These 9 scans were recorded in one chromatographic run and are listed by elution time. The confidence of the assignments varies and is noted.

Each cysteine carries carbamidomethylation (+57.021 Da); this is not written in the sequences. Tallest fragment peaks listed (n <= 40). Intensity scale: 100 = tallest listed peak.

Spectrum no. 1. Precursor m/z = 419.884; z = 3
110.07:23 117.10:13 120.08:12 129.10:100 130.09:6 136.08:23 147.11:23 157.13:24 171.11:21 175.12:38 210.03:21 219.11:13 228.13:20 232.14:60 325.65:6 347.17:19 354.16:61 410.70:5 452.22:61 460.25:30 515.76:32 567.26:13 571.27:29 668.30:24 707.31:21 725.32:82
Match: VQGYNHVLN(deam)GR, almost certain
Modified residues: deamidation on N9 | Elemental formula: C54H84N18O17 | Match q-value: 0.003 | Protein: N-formylglutamate deformylase (hutG, Q88D00)
Peak annotations: y1 at 175.12, y2 at 232.14, y3 at 347.17, y4 at 460.25, y9^2 at 515.76, b2 at 228.13, y10-17^2 at 571.27, immonium H at 110.07, immonium Y at 136.08

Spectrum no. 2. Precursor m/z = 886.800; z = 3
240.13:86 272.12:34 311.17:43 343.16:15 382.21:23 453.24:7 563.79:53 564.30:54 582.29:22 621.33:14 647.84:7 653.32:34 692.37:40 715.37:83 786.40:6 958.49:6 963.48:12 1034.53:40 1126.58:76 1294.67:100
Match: TTIAHPATTSHGRLSPQEREAAGIR picked at isotope +1, about even
Peak annotations: y10 at 1126.58, y10^2 at 563.79, b6 at 621.33, b6^2 at 311.17, b7 at 692.37, b10-18 at 963.48, internal EAA at 272.12, y10^2+i at 564.30

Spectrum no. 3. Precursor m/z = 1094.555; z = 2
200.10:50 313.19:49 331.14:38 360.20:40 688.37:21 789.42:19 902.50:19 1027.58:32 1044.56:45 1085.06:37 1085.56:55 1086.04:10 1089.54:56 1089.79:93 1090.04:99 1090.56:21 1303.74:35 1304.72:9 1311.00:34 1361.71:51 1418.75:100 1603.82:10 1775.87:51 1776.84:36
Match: QALVGDGQGPGYAALTSQIGQR picked at isotope +1, highly likely or QALVGDGQ(deam)GPGYAALTSQIGQR, less likely
The 1 Da shift has two readings: isotope or deamidation.
Modified residues: none | Elemental formula: C93H151N29O32 | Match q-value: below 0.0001 | Protein: Transcriptional regulator (Cro/CI family) (PP_3125, Q88I76)
Peak annotations, taking the likeliest candidate: y3 at 360.20, y6 at 688.37, y7 at 789.42, y8 at 902.50, y10 at 1044.56, y13 at 1361.71, y14 at 1418.75, y16 at 1603.82, y18 at 1775.87, b2 at 200.10, b3 at 313.19, precursor-18^2 at 1085.06, precursor-17^2 at 1085.56

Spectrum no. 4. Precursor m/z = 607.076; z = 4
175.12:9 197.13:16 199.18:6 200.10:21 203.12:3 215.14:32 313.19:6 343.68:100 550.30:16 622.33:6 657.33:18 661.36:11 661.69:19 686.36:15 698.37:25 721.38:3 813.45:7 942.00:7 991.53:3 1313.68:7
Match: ELAQVEQALKPLDQEADRLEK picked at isotope +2, highly likely
Modified residues: none | Elemental formula: C104H175N29O37 | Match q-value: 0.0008 | Protein: DUF3732 domain-containing protein (PP_4535, Q88ED0)
Peak annotations: y11 at 1313.68, y11^2 at 657.33, y12^2 at 721.38, y14^2 at 813.45, y16^2 at 942.00, y17^2 at 991.53, y17^3 at 661.36, a2 at 215.14, internal LAQ at 313.19, y17^3+i at 661.69

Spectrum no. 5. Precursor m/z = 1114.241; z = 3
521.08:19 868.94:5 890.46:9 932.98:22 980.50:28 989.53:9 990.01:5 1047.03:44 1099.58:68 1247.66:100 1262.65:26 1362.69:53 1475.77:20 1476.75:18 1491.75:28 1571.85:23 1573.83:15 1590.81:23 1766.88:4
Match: LFKEGSEVKEGQQLYQIDPAVYEATLANAK picked at isotope +1, about even
Peak annotations: y9 at 980.50, y12 at 1247.66, y13 at 1362.69, y14 at 1475.77, y16 at 1766.88, b8 at 890.46, b14 at 1573.83, b15^2 at 868.94, b16^2 at 932.98, b17^2 at 989.53, b18^2 at 1047.03

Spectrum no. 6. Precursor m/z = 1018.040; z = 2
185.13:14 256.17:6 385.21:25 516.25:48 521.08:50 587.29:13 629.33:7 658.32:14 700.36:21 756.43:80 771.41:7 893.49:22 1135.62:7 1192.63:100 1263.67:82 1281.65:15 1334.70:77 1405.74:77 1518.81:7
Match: ALAEMLAAAGLEHPAQLEAK picked at isotope +1, almost certain
Modified residues: none | Elemental formula: C89H148N24O28S | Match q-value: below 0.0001 | Protein: Glutamate synthase, large subunit (PP_1060, Q88NZ3)
Peak annotations: y7 at 756.43, y8 at 893.49, y10 at 1135.62, y11 at 1192.63, y12 at 1263.67, y13 at 1334.70, y14 at 1405.74, y15 at 1518.81, b2 at 185.13, b3 at 256.17, b4 at 385.21, b5 at 516.25, b6 at 629.33, b7 at 700.36, b8 at 771.41

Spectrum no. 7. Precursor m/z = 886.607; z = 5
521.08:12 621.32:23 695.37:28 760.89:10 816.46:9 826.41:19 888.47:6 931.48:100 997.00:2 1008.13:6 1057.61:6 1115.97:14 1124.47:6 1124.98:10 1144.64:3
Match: QHHAFAEMEYTEDKAVMNDWMPLMMPGRPADQHIAATR picked at isotope +3, about even
Peak annotations: y13^2 at 695.37, y14^2 at 760.89, y15^2 at 826.41, y17^2 at 931.48, y17^3 at 621.32, y18^2 at 997.00, b19^2 at 1124.47, b19-17^2 at 1115.97, b19^2+i at 1124.98

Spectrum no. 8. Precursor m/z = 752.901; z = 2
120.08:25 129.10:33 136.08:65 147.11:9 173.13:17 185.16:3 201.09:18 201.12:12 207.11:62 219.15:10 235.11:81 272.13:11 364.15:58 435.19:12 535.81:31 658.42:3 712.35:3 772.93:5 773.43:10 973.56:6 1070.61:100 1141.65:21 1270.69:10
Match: YAEAPSN(deam)IVEALVK, highly likely
Modified residues: deamidation on N7 | Elemental formula: C68H109N15O23 | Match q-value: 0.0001 | Protein: Elongation factor G 1 (fusA, Q88QN8)
Peak annotations: y1 at 147.11, y6 at 658.42, y9 at 973.56, y10 at 1070.61, y10^2 at 535.81, y11 at 1141.65, y12 at 1270.69, b2 at 235.11, b3 at 364.15, b4 at 435.19, y1-18 at 129.10, a2 at 207.11, internal AE at 201.09, internal AEA at 272.13, immonium Y at 136.08

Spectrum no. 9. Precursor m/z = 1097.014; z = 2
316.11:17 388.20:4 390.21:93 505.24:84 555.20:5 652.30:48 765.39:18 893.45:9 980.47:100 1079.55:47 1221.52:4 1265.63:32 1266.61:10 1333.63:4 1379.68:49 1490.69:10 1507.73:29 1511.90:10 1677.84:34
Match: EADEAGLQNWVSQLFN(deam)GASR, almost certain
Modified residues: deamidation on N16 | Elemental formula: C94H141N27O34 | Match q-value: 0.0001 | Protein: DUF4214 domain-containing protein (PP_1794, Q88LY2)
Peak annotations: y4 at 390.21, y5 at 505.24, y6 at 652.30, y7 at 765.39, y8 at 893.45, y9 at 980.47, y10 at 1079.55, y11 at 1265.63, y12 at 1379.68, y13 at 1507.73, y15 at 1677.84, b3 at 316.11, y13-17 at 1490.69, b6-18 at 555.20

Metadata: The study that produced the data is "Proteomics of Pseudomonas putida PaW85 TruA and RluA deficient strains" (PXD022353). Origin (species): Pseudomonas putida KT2440. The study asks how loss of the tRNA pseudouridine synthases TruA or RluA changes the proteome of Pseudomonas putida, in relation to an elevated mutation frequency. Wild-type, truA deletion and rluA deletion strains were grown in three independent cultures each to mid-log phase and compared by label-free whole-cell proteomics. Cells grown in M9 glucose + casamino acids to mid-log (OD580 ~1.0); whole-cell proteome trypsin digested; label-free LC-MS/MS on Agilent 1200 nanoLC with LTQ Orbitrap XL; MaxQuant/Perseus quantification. The protease here was trypsin. The mass spectrometer used for acquisition was LTQ Orbitrap XL.